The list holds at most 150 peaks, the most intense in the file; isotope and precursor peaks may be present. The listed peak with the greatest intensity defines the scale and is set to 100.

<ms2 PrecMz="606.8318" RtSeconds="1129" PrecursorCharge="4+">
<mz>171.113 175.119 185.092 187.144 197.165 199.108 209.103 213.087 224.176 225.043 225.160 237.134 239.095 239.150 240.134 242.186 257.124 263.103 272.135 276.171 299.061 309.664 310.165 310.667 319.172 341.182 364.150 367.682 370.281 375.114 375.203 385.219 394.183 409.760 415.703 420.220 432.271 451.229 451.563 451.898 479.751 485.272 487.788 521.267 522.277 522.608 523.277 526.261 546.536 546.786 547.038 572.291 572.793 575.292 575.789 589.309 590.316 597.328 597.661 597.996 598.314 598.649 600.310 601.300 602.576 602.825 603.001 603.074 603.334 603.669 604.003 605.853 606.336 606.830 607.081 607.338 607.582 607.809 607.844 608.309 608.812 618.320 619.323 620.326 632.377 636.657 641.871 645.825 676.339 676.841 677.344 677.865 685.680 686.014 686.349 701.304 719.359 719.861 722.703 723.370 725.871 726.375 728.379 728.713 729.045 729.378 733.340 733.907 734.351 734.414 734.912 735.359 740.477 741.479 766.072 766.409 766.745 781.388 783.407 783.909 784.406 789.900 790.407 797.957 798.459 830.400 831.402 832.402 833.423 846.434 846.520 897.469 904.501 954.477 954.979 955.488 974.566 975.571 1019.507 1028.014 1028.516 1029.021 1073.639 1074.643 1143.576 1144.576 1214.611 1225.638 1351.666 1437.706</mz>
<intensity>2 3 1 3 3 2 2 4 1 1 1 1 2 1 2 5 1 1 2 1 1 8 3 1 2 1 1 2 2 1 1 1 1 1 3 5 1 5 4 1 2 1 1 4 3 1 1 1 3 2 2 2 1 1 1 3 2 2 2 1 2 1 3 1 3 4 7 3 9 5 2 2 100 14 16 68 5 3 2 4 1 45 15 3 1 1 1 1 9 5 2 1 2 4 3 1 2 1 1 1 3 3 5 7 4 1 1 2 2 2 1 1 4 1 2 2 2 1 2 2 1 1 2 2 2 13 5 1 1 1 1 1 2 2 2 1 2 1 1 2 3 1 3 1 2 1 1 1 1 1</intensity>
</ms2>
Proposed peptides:
1) KLKFDTLQVHAGQKPDPTTGSR	confident
Mods: none; Molecular formula: C106H174N32O33; Calculated monoisotopic mass: 2423.2921 Da; Precursor error: +2.5 ppm; Explained intensity: 56%; Bonds covered: 18 of 21; Source protein: O-acetylhomoserine/O-acetylserine sulfhydrylase (Cthe_1842, A3DGI4); Position in protein: 5-26; Order not fixed by the main ion series: T6-L7, G12-Q13, G20-S21
Explained peaks: y6 at 618.320 | precursor(4+) isotope at 607.081 | y6 isotope at 619.323 | precursor(4+) at 606.830 | y8 at 830.400 | b16(3+) isotope at 603.334 | y13(2+) at 676.339 | y6(2+) at 309.664 | b16(3+) at 603.001 | y20(3+) isotope at 728.713 | b16(3+) 2nd isotope at 603.669 | y8 isotope at 831.402 | y13(2+) isotope at 676.841 | b2 at 242.186 | y4 at 420.220 | y20(3+) at 728.379 | y13(3+) at 451.229 | y5 at 521.267 | y20(3+) 2nd isotope at 729.045 | internal PD at 213.087 | y19(3+) isotope at 686.014 | y13(3+) isotope at 451.563 | precursor-NH3(4+) isotope at 602.825 | y1 at 175.119 | y6 2nd isotope at 620.326 | y6-H2O at 600.310 | y8(2+) at 415.703 | y6(2+) isotope at 310.165 | precursor-NH3(4+) 2nd isotope at 603.074 | b9 at 1073.639 | y19(2+) isotope at 1028.516 | y20(4+) at 546.536 | precursor-NH3(4+) at 602.576 | y19(3+) 2nd isotope at 686.349 | y14(2+) at 725.871 | y14(2+) isotope at 726.375 | y13(2+) 2nd isotope at 677.344 | y20(4+) isotope at 546.786 | b13(2+) isotope at 734.414 | internal HA at 209.103 | y19(2+) at 1028.014 | b8 at 974.566 | y11(2+) at 572.291 | y21(3+) isotope at 766.409 | y20(4+) 2nd isotope at 547.038 | b3 at 370.281 | b14(2+) at 797.957 | b14(2+) isotope at 798.459 | y21(3+) at 766.072 | y19(3+) at 685.680 | b13(2+) at 733.907 | y21(3+) 2nd isotope at 766.745 | internal PT at 199.108 | y18(2+) at 954.477 | y17(3+) at 598.314 | y9(2+) at 479.751 | b16(3+) 3rd isotope at 604.003 | internal PT-CO at 171.113 | y15(2+) isotope at 790.407 | y3 at 319.172 | y18(2+) isotope at 954.979 | y11 at 1143.576 | y7 at 733.340 | y17(3+) isotope at 598.649 | y18(2+) 2nd isotope at 955.488 | b9 isotope at 1074.643 | internal AGQK at 385.219 | b8 isotope at 975.571 | internal AGQ at 257.124 | b2-NH3 at 225.160 | y15(2+) at 789.900 | y15-NH3(2+) at 781.388 | b2-H2O at 224.176 | internal PD-CO at 185.092 | b13(2+) 2nd isotope at 734.912 | y12 at 1214.611 | y20(3+) 3rd isotope at 729.378 | y13(3+) 2nd isotope at 451.898 | y18(3+) at 636.657 | y11(2+) isotope at 572.793 | b5 at 632.377 | internal FD at 263.103 | y19(2+) 2nd isotope at 1029.021 | b8(2+) at 487.788 | internal FDT at 364.150 | internal VH at 237.134 | y11 isotope at 1144.576 | internal HAGQ at 394.183 | internal KPD at 341.182 | internal KF at 276.171 | y19-NH3(2+) at 1019.507 | y6(2+) 2nd isotope at 310.667 | y8 2nd isotope at 832.402 | y13 at 1351.666

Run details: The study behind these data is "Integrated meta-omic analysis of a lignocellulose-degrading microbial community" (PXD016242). Recorded for this sample: organism: SEM1b microbial consortium (Ruminiclostridium thermocellum, Coprothermobacter proteolyticus, Methanothermobacter thermautotrophicus and others); material: cells from culture; medium: spruce cellulose medium; time: 23 h. Digested with trypsin. MS2 spectra: HCD, acquired on Q Exactive.